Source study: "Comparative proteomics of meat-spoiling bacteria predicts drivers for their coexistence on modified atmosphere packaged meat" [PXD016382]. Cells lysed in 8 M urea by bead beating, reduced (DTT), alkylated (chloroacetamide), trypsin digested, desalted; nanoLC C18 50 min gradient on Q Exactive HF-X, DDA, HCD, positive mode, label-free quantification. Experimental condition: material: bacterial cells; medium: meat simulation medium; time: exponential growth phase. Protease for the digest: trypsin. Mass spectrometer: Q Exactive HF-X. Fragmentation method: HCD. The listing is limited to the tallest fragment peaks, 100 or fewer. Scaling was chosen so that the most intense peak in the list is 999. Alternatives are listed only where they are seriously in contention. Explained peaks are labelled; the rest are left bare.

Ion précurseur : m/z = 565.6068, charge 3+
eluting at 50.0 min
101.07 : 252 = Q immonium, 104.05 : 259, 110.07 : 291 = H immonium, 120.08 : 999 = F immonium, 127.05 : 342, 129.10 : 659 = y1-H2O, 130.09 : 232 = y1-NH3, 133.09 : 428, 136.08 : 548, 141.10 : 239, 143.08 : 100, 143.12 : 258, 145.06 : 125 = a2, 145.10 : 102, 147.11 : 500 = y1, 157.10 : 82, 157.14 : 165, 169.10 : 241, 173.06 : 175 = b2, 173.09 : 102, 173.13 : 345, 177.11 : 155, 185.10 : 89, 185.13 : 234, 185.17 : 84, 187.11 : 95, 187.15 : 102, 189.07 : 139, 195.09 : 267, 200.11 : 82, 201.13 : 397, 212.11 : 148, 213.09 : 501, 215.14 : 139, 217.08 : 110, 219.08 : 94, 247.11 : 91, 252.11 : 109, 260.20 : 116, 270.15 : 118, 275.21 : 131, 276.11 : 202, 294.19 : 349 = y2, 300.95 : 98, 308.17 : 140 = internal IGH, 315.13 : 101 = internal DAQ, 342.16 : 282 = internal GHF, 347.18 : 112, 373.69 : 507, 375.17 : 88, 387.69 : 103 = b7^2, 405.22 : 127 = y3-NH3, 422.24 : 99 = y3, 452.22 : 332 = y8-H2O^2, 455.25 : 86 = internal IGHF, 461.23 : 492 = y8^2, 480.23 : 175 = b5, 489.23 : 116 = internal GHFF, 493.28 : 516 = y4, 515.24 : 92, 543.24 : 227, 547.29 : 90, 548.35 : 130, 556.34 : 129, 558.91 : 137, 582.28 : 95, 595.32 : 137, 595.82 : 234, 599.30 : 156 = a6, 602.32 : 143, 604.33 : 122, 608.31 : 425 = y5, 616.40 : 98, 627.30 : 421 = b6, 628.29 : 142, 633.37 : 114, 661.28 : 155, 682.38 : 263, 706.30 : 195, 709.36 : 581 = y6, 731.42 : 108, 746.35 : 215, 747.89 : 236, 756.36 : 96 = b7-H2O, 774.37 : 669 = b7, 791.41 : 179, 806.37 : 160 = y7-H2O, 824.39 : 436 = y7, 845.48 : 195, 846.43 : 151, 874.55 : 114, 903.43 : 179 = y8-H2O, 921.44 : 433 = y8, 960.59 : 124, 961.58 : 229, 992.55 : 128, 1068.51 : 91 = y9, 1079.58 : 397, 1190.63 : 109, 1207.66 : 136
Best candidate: GDIGHFFPDTDAQFK 99%
PTMs: none
Theoretical neutral mass: 1693.7736 Da
Bonds covered: 11 of 14
Protein match: 2-C-methyl-D-erythritol 2,4-cyclodiphosphate synthase (ispF, A0AAW9K1A6)
Residues: 55-69
Organism: Carnobacterium maltaromaticum